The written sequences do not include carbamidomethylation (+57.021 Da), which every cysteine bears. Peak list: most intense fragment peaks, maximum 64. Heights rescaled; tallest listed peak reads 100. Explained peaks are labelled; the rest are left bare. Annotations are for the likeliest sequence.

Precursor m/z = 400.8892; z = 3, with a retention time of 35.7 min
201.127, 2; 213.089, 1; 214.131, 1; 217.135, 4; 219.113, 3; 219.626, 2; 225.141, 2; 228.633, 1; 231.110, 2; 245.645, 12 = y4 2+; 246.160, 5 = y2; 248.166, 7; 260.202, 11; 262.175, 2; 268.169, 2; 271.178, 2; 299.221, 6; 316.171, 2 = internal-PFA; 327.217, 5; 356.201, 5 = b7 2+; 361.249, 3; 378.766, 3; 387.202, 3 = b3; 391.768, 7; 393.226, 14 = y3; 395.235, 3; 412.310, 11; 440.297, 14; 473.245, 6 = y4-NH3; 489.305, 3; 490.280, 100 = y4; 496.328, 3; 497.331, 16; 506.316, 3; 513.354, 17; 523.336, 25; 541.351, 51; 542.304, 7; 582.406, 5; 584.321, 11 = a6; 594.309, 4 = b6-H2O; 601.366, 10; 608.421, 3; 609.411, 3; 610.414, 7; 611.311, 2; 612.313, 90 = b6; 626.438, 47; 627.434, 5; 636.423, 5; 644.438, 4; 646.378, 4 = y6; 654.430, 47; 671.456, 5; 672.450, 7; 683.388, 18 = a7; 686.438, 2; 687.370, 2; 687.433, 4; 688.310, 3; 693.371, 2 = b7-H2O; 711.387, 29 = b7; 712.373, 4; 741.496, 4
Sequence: ERTPAGVPFAR
ID confidence: 99%
Other candidates: none close
Calculated mass: 1199.6411 Da; Explained intensity: 44%; Residues the ladder does not order: E1-T3, P4-A5, A10-R11

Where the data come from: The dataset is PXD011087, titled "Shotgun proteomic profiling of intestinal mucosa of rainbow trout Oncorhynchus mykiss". The sample material stems from Oncorhynchus mykiss. The sample: material: posterior intestinal mucosa; treatment: Yersinia ruckeri biotype 1 (CSF007-82) bath exposure; time: 3 days post exposure; extract: FASP tryptic digest. Digestion was done with trypsin. Instrument | TripleTOF 5600.